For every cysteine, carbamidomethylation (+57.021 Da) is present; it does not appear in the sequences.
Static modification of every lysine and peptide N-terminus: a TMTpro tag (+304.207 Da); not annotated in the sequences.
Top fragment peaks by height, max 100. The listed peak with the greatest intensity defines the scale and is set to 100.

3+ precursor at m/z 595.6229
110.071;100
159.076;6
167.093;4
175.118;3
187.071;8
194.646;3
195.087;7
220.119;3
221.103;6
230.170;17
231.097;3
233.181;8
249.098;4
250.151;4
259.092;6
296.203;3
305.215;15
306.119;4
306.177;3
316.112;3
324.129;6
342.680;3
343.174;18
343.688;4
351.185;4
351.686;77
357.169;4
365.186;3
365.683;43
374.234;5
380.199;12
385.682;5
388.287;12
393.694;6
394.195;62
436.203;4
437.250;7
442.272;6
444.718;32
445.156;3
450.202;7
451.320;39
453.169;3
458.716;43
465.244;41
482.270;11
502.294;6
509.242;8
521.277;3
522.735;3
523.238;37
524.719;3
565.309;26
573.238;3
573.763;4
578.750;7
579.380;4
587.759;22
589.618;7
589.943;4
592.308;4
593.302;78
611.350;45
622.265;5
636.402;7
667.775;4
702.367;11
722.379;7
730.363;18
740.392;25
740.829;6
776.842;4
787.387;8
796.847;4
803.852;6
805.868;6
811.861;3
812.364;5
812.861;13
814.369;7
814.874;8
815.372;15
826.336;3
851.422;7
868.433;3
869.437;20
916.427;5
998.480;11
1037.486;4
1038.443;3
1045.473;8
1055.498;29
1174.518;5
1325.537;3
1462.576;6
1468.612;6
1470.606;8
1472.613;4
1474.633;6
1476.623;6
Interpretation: CQHGEEECK
Chance of being right: 99%
Other contenders: nothing close
Modifications: only the fixed ones | Bond coverage: 8 of 8 | Protein: Gamma-interferon-inducible lysosomal thiol reductase (IFI30, P13284) | Location: 117-125 | Precursor neutral mass: 1783.847 Da
Fragment assignments:
  451.32 y1
  611.35 y2
  306.18 y2^2+
  740.39 y3
  869.44 y4
  998.48 y5
  1055.50 y6
  465.24 b1
  593.30 b2
  730.36 b3
  365.68 b3^2+
  787.39 b4
  394.20 b4^2+
  916.43 b5
  458.72 b5^2+
  1045.47 b6
  523.24 b6^2+
  1174.52 b7
  587.76 b7^2+
  667.78 b8^2+
  722.38 y3-H2O
  851.42 y4-H2O
  1037.49 y6-H2O
  357.17 b3-NH3^2+
  385.68 b4-NH3^2+
  450.20 b5-NH3^2+
  578.75 b7-H2O^2+
  437.25 a1
  565.31 a2
  702.37 a3
  589.62 parent-H2O^3+
  589.94 parent-NH3^3+
  159.08 internal-GE-CO
  167.09 internal-HG-CO
  187.07 internal-GE
  195.09 internal-HG
  231.10 internal-EE-CO
  259.09 internal-EE
  306.12 internal-HGE-H2O
  316.11 internal-GEE
  324.13 internal-HGE
  445.16 internal-GEEE
  453.17 internal-HGEE
  110.07 immonium H
  305.22 tag ion

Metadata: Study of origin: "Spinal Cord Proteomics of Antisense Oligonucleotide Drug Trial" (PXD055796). Species: Homo sapiens. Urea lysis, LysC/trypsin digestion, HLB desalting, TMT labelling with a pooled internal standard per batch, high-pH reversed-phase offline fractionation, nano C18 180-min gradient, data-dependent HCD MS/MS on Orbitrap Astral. Sample conditions: run type: fraction series; material: spinal cord tissue; extract: high-pH reversed-phase peptide fraction; fraction: 43. Peptides were produced with trypsin as the protease. Precursors were fragmented using HCD; instrument: Orbitrap Astral.